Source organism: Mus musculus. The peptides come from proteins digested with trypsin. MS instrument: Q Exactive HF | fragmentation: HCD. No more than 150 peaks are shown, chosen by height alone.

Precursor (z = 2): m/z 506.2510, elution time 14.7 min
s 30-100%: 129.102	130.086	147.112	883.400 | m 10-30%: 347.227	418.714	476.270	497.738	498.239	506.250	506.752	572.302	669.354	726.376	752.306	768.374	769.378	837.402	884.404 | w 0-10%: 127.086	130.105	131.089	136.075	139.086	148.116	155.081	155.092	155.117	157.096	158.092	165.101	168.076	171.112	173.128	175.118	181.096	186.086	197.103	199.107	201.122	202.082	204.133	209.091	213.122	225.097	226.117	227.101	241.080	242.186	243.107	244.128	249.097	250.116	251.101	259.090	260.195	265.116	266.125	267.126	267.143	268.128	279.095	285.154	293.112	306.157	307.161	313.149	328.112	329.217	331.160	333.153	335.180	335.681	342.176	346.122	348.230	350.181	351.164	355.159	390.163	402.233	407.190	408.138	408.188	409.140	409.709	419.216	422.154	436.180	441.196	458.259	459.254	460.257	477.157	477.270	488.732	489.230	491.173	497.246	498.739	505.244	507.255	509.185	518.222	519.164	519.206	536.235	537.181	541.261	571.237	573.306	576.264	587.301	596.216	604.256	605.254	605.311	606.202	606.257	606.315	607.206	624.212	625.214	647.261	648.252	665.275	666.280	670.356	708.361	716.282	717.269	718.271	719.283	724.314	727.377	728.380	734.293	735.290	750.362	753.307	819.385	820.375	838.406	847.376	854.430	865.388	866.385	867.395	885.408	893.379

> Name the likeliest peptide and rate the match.
KDYEESIK (confident)

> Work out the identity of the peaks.
y1-H2O	129.102
y1-NH3	130.086
y1-H2O isotope	130.105
y1-NH3 isotope	131.089
imm. Y	136.075
y1	147.112
y1 isotope	148.116
internal SI-CO	173.128
internal SI	201.122
b2-H2O	226.117
b2-NH3	227.101
internal EE-H2O	241.080
y2-H2O	242.186
b2	244.128
internal DY-CO	251.101
internal EE	259.090
y2	260.195
internal YE-CO	265.116
internal DY	279.095
internal YE	293.112
internal EES-H2O	328.112
y3-H2O	329.217
internal EES	346.122
y3	347.227
y3 isotope	348.230
b3-NH3	390.163
b3	407.190
internal DYE	408.138
internal DYE isotope	409.140
internal YEE	422.154
y4-H2O	458.259
y4	476.270
y4 isotope	477.270
precursor-H2O++	497.246
precursor-NH3++	497.738
precursor-NH3++ isotope	498.239
precursor-NH3++ 2nd isotope	498.739
precursor++	506.250
precursor++ isotope	506.752
precursor++ 2nd isotope	507.255
internal YEES	509.185
b4-H2O	518.222
b4-NH3	519.206
b4	536.235
internal DYEE	537.181
y5-H2O	587.301
y5	605.311
y5 isotope	606.315
b5-H2O	647.261
b5-NH3	648.252
b5	665.275
b5 isotope	666.280
a6	724.314
b6-H2O	734.293
b6-H2O isotope	735.290
y6-H2O	750.362
b6	752.306
b6 isotope	753.307
y6	768.374
y6 isotope	769.378
b7-H2O	847.376
b7	865.388
b7 isotope	866.385
b7 2nd isotope	867.395
y7	883.400
y7 isotope	884.404
y7 2nd isotope	885.408

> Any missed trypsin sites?
1, located after K1.